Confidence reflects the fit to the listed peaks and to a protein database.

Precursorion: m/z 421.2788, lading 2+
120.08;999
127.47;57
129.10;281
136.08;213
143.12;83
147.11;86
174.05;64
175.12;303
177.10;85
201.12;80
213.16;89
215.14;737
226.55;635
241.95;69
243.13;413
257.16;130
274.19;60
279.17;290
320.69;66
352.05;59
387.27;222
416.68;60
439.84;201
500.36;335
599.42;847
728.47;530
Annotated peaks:
y1 +R 175.12
y2 +V 274.19
y3 +I 387.27
y4 +L 500.36
y5 +V 599.42
y6 +E 728.47
b2 +IE 243.13
y2-NH3 257.16
a2 215.14
internal-VL 213.16
Proposed peptide: IEVLIVR (99%)
Molecular formula: C39H72N10O10
Monoisotopic mass: 840.5433 Da
Mass error: -0.3 ppm
Bonds covered: 6 of 6
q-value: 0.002
Protein match: 3-phosphoglycerate dehydrogenase (CBS1_01055, A0ABX5QQ32)
Residues: 42-48
Precursor neutral mass: 840.543 Da
Termini: one end was not made by the enzyme

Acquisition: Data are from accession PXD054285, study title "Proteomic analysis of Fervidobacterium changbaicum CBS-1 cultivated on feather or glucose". The material is from Fervidobacterium changbaicum. Conditions of this sample: strain: CBS-1; genome: CP026721. The digest was prepared with trypsin. The mass spectrometer was Orbitrap Exploris 480.